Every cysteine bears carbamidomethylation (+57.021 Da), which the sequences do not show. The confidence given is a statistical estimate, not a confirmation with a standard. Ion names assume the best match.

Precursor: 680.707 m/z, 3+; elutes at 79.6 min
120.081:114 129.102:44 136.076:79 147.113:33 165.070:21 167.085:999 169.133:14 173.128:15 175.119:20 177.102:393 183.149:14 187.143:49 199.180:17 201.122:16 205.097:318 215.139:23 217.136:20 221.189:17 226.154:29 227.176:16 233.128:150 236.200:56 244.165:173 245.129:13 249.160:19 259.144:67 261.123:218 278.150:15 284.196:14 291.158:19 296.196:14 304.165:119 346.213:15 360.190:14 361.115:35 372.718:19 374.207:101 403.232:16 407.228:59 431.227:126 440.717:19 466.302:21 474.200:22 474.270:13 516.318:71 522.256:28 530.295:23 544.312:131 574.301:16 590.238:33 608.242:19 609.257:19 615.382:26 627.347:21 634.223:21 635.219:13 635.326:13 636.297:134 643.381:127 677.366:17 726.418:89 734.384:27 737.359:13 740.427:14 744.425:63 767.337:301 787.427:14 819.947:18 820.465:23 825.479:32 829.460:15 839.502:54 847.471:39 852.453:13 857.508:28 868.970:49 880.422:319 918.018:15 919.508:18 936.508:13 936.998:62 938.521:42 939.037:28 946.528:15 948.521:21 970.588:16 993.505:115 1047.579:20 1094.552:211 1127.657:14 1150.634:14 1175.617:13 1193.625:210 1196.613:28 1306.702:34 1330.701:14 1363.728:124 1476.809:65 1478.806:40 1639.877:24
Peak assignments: {"y1 +K": 147.113, "y2 +P": 244.165, "y3 +Y": 407.228, "y4 +D": 522.256, "y5 +N": 636.297, "y6 +M": 767.337, "y7 +L": 880.422, "y7++": 440.717, "y8 +I": 993.505, "y9 +T": 1094.552, "y10 +V": 1193.625, "y11 +I": 1306.702, "y12 +G": 1363.728, "y13 +I": 1476.809, "y14 +Y": 1639.877, "y15++ +P": 868.970, "b2 +GF": 205.097, "b3 +V": 304.165, "b6 +PYI": 677.366, "b7 +G": 734.384, "b8 +I": 847.471, "b9 +V": 946.528, "b10 +T": 1047.579, "y1-H2O": 129.102, "y2-H2O": 226.154, "y10-H2O": 1175.617, "b8-H2O": 829.460, "a2": 177.102, "int(VT-CO)": 173.128, "int(TI-CO)": 187.143, "int(IL-CO)": 199.180, "int(VT)": 201.122, "int(TI)": 215.139, "int(LM-CO)": 217.136, "int(IL)": 227.176, "int(PY-CO)": 233.128, "int(LM)": 245.129, "int(PY)": 261.123, "int(IGI)": 284.196, "int(VPY)": 360.190, "int(MND)": 361.115, "int(PYI)": 374.207, "int(PYIG)": 431.227, "int(LMND)": 474.200, "int(PYIGI)": 544.312, "int(PYIGIV)": 643.381, "imm F": 120.081, "imm Y": 136.076}
Call: GFVPYIGIVTILMNDYPK
Estimated confidence: 90%
Modified residues: none | Calculated monoisotopic mass: 2039.0802 Da | Intensity explained: 65% | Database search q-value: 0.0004 | Protein match: Signal peptidase complex catalytic subunit SEC11A (SEC11A, P67812) | Protein's organism: Homo sapiens

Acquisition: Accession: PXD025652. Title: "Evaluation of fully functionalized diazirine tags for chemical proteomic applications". The biological source of the sample is Homo sapiens. The digest was prepared with trypsin. Fragmentation by HCD; spectra measured on Orbitrap Fusion Lumos.